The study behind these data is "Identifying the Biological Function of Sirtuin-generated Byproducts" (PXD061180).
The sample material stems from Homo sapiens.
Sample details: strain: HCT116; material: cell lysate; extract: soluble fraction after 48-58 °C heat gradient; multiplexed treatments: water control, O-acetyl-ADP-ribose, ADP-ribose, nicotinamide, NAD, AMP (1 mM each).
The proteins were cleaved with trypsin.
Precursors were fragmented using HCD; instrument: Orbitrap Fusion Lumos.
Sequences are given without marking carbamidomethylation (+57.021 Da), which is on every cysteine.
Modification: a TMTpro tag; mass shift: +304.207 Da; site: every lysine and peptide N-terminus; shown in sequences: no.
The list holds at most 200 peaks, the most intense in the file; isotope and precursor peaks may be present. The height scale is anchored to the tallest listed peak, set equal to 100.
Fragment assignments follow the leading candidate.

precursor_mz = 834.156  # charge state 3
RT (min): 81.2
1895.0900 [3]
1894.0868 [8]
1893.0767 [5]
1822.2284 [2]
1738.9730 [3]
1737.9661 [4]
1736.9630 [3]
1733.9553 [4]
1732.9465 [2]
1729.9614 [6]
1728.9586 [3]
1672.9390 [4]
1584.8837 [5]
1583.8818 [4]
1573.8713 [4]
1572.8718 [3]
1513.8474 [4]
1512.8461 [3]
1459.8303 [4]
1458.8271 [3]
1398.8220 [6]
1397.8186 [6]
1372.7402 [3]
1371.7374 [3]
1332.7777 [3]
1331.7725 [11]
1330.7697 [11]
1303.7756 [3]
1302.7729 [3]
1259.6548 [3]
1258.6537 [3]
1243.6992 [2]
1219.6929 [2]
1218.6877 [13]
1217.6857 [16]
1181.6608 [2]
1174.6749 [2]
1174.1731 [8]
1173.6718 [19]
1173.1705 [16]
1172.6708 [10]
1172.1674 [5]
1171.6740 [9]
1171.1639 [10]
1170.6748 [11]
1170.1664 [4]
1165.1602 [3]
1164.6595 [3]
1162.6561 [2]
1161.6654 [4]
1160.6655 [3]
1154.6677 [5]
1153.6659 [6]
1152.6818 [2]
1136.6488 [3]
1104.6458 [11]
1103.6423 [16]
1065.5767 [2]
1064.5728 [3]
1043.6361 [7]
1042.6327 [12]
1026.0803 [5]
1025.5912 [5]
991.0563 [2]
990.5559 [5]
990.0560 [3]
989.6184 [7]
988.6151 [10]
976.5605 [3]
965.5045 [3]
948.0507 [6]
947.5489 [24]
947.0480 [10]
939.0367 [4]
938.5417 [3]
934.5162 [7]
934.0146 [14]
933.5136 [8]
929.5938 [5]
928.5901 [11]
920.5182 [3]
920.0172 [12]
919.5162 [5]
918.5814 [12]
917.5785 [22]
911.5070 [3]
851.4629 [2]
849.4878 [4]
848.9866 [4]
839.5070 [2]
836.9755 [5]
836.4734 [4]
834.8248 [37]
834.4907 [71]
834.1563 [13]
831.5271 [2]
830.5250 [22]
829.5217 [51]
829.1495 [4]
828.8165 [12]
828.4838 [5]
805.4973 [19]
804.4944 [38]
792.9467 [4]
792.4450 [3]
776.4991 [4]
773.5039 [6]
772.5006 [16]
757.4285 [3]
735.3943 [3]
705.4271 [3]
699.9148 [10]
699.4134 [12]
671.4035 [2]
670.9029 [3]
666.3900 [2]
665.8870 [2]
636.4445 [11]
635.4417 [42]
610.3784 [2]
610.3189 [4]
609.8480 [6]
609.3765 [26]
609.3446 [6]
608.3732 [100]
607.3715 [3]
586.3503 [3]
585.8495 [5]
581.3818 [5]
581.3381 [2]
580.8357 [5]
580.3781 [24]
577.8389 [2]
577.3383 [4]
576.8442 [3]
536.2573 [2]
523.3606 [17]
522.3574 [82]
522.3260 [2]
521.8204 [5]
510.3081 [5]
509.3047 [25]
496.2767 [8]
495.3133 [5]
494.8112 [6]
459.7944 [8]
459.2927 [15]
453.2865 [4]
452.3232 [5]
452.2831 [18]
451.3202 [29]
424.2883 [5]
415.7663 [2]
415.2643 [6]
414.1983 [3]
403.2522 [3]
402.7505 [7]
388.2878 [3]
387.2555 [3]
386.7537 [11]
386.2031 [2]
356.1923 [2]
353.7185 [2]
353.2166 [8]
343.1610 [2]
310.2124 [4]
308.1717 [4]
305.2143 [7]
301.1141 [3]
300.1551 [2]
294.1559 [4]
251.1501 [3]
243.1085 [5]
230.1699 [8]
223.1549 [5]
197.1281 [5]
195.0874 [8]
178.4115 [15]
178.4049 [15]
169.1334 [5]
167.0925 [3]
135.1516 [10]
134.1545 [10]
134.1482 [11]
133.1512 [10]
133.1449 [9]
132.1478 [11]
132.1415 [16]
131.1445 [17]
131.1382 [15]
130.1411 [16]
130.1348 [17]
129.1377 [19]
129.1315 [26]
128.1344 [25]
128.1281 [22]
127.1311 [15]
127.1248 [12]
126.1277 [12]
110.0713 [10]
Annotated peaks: 451.32 y1 +K, 522.36 y2 +A, 635.44 y3 +I, 772.50 y4 +H, 386.75 y4(2+), 829.52 y5 +G, 415.26 y5(2+), 928.59 y6 +V, 1042.63 y7 +N, 521.82 y7(2+), 585.85 y8(2+) +Q, 670.90 y10(2+) +GI, 1397.82 y11 +G, 699.41 y11(2+), 1512.85 y12 +D, 1583.88 y13 +A, 792.45 y13(2+), 848.99 y14(2+) +I, 1893.08 y16 +PV, 947.05 y16(2+), 452.28 b1 +F, 509.30 b2 +G, 608.37 b3 +V, 705.43 b4 +P, 804.49 b5 +V, 917.58 b6 +I, 988.62 b7 +A, 1103.64 b8 +D, 1160.67 b9 +G, 1217.69 b10 +G, 1330.77 b11 +I, 1458.83 b12 +Q, 1572.87 b13 +N, 1728.96 b15 +VG, 933.51 b16(2+) +H, 990.06 b17(2+) +I, 1153.67 y8-NH3, 577.34 y8-NH3(2+), 938.54 y16-NH3(2+), 424.29 a1, 580.38 a3, 776.50 a5, 1302.77 a11, 828.48 parent-NH3(3+), 834.16 parent(3+), 167.09 GH-CO internal, 169.13 VP-CO internal, 195.09 GH internal, 197.13 VP internal, 223.15 HI-CO internal, 243.11 QN internal, 251.15 HI internal, 294.16 VGH internal, 300.16 IAD internal, 301.11 ADGG internal, 308.17 GHI internal, 310.21 PVI internal, 343.16 DGGI internal, 353.22 GVPV internal, 356.19 IQN internal, 496.28 PVIAD internal, 110.07 imm(H), 305.21 tag ion, 126.13 reporter ion, 127.12 reporter ion, 127.13 reporter ion, 128.13 reporter ion, 128.13 reporter ion, 129.13 reporter ion, 129.14 reporter ion, 130.13 reporter ion, 130.14 reporter ion, 131.14 reporter ion, 131.14 reporter ion, 132.14 reporter ion, 132.15 reporter ion, 133.14 reporter ion, 133.15 reporter ion, 134.15 reporter ion, 134.15 reporter ion, 135.15 reporter ion, 387.26 y4(2+) iso1, 415.77 y5(2+) iso1, 452.32 y1 iso1, 453.29 b1 iso1, 510.31 b2 iso1, 522.33 y7(2+) iso1, 523.36 y2 iso1, 577.84 y8-NH3(2+) iso1, 581.38 a3 iso1, 586.35 y8(2+) iso1, 609.38 b3 iso1, 610.38 b3 iso2, 636.44 y3 iso1, 671.40 y10(2+) iso1, 699.91 y11(2+) iso1, 773.50 y4 iso1, 792.95 y13(2+) iso1, 805.50 b5 iso1, 828.82 parent-NH3(3+) iso1, 829.15 parent-NH3(3+) iso2, 830.53 y5 iso1, 831.53 y5 iso2, 849.49 y14(2+) iso1, 918.58 b6 iso1, 929.59 y6 iso1, 934.01 b16(2+) iso1, 934.52 b16(2+) iso2, 939.04 y16-NH3(2+) iso1, 989.62 b7 iso1, 990.56 b17(2+) iso1, 991.06 b17(2+) iso2, 1043.64 y7 iso1, 1104.65 b8 iso1, 1154.67 y8-NH3 iso1, 1161.67 b9 iso1, 1218.69 b10 iso1, 1219.69 b10 iso2, 1303.78 a11 iso1, 1331.77 b11 iso1, 1332.78 b11 iso2, 1398.82 y11 iso1, 1459.83 b12 iso1, 1513.85 y12 iso1, 1573.87 b13 iso1, 1584.88 y13 iso1, 1729.96 b15 iso1, 1894.09 y16 iso1, 1895.09 y16 iso2
Ranked matches: {"FGVPVIADGGIQNVGHIAK": "99%"}
Calculated monoisotopic mass: 2499.4459 Da
Share of listed intensity explained: 74%
Cleavages seen: 18 of 18
Species: Homo sapiens
Residues whose order the peaks leave open: none